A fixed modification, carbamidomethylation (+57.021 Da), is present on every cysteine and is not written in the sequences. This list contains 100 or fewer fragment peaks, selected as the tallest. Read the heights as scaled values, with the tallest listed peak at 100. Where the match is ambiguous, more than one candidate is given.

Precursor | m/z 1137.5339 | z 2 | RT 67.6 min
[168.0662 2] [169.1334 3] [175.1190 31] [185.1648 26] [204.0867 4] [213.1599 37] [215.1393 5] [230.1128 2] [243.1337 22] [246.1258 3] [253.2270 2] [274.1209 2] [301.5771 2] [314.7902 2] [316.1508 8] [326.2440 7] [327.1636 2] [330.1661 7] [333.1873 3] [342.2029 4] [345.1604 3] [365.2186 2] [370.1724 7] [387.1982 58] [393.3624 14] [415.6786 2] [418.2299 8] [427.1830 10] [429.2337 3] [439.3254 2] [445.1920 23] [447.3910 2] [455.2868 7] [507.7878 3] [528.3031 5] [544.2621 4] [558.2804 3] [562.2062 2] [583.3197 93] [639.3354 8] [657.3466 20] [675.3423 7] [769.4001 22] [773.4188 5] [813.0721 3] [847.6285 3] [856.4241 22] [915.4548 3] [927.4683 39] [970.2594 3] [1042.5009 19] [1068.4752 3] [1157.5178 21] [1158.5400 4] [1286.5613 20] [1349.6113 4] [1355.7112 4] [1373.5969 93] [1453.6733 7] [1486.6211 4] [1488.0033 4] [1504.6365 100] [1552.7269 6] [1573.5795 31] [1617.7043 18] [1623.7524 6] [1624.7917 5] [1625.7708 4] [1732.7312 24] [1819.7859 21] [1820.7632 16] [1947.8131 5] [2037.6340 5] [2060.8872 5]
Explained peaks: y1 +R = 175.12, y3 +PD = 387.20, y5 +PV = 583.32, y6 +W = 769.40, y7 +S = 856.42, y8 +A = 927.47, y9 +D = 1042.50, y10 +D = 1157.52, y11 +E = 1286.56, y12 +S = 1373.60, y13 +M = 1504.64, y16 +SDI = 1819.79, b2 +IV = 213.16, b3 +L = 326.24, b4 +E = 455.29, b6 +SD = 657.35, y3-17 = 370.17, y13-18 = 1486.62, b6-18 = 639.34, a2 = 185.16, int(LE-28) = 215.14, int(LE) = 243.13, int(SW-28) = 246.13, int(SW) = 274.12, int(SDI) = 316.15, int(LES) = 330.17, int(VLE) = 342.20, int(VLES) = 429.23, int(LESD) = 445.19
Peptide call: IVLESDIMSEDDASWPVPDR
Reliability: very strong
Elemental formula: C98H152N24O36S | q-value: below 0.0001 | Protein match: Mago nashi protein homolog (C4QPK6) | Residues whose order the peaks leave open: I1-V2, S5-D6, P16-V17, P18-D19

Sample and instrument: Sample species: Schistosoma mansoni. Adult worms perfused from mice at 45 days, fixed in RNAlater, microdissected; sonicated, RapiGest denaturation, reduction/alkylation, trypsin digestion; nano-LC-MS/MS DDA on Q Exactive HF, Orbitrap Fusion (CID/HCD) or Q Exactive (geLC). Experimental condition: material: esophageal fragment; time: adult, 45 days after mouse infection. Digest: trypsin.